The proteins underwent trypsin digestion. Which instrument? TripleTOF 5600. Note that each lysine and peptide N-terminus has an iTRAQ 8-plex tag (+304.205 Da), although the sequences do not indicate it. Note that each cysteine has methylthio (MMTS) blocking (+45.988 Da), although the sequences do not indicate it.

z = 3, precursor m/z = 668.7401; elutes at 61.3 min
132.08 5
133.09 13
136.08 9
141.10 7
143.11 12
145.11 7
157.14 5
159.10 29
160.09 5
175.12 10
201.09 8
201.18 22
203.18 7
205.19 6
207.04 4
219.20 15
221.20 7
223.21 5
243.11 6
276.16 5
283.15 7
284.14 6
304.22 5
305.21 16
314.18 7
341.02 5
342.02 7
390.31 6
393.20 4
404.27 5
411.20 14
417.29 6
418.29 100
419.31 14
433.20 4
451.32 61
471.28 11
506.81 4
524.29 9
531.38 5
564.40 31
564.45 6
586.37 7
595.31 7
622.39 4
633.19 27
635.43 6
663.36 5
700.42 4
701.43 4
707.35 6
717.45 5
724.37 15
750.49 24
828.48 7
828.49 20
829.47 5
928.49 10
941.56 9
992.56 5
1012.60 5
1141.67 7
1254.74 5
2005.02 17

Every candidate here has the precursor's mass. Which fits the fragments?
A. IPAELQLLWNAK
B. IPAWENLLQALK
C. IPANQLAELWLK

C
Matches among the b and y ions: 2 for A, 4 for B and 10 for C.

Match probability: 0.99
Matched peaks: y1 +K at 451.32, y2 +L at 564.40, y3 +W at 750.49, b1 +I at 418.29, b3 +PA at 586.37, b4 +N at 700.42, b5 +Q at 828.48, b6 +L at 941.56, b7 +A at 1012.60, b8 +E at 1141.67, b9 +L at 1254.74, internal-PANQ at 411.20, tag ion at 305.21